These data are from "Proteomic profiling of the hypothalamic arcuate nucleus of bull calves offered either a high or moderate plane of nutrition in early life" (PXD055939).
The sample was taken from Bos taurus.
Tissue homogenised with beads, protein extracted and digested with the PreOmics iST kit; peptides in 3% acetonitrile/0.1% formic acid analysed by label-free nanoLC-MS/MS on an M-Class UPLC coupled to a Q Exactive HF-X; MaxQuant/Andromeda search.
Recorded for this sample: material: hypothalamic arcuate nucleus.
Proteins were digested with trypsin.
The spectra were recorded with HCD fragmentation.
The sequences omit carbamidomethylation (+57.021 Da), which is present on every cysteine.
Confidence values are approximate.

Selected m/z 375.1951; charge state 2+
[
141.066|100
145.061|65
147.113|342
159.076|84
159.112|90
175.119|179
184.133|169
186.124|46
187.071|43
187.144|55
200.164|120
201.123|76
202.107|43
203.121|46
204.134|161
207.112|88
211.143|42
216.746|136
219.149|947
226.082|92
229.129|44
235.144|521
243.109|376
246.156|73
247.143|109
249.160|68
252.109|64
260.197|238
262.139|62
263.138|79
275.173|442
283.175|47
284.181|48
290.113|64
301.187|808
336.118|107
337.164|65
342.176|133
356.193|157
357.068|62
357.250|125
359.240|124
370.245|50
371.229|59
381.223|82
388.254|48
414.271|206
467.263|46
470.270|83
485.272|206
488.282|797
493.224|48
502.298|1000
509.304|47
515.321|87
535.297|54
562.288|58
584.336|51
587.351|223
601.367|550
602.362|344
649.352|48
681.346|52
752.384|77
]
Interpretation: DGYIPGK
Match confidence: near certain, 98%
PTMs: none | Share of listed intensity explained: 16% | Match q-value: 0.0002 | Taxon: Bos taurus | Measured neutral mass: 748.376 Da | Order not fixed by the main ion series: D1-Y3
Fragment ions:
301.19	y3
147.11	y1
414.27	y4
204.13	y2
336.12	b3
145.06	a2
283.18	y3-H2O
186.12	y2-H2O